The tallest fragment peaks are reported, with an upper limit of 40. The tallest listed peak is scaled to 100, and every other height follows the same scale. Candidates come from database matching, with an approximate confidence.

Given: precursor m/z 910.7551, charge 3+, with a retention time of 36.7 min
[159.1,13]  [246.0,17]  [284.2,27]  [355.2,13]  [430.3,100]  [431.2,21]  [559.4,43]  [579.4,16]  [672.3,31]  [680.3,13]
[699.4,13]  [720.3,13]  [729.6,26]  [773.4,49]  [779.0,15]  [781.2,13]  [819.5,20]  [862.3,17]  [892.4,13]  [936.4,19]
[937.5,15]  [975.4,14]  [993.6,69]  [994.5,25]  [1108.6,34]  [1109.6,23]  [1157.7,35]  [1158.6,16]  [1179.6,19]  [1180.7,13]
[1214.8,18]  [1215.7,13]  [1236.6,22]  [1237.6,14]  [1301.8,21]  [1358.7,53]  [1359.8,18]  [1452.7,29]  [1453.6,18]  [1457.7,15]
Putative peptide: AVDSEQSYIWVSEGADGYTIEPGTR
Assignment confidence: 0.90
Formula: C119H176N30O44
Calculated mass: 2729.2457 Da
Precursor mass error: -0.8 ppm
Intensity explained: 56%
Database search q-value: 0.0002
Order not fixed by the main ion series: A1-V11, S12-E13, G14-A15, P22-R25
Identified fragments:
* 159.1 = Imm-W
* 355.2 = b(4)-H2O+
* 430.3 = y(4)+
* 431.2 = y(4)+ iso1
* 559.4 = y(5)+
* 672.3 = y(6)+
* 699.4 = b(7)-H2O+
* 773.4 = y(7)+
* 936.4 = y(8)+
* 975.4 = b(9)-H2O+ or y(9)-H2O+
* 993.6 = y(9)+
* 994.5 = y(9)+ iso1
* 1108.6 = y(10)+
* 1109.6 = y(10)+ iso1
* 1236.6 = y(12)+
* 1237.6 = y(12)+ iso1
* 1452.7 = y(14)+
* 1453.6 = y(14)+ iso1

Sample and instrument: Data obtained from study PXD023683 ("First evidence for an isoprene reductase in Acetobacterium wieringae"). Sample conditions: organism: enrichment culture (Acetobacterium wieringae and Comamonas sp.); material: cells; medium: H2/bicarbonate minimal medium; treatment: no isoprene; time: 10 days. Peptides were generated by digestion with trypsin. Recorded with HCD fragmentation (instrument: Orbitrap Fusion Lumos). Fragment tolerance: 0.5 m/z.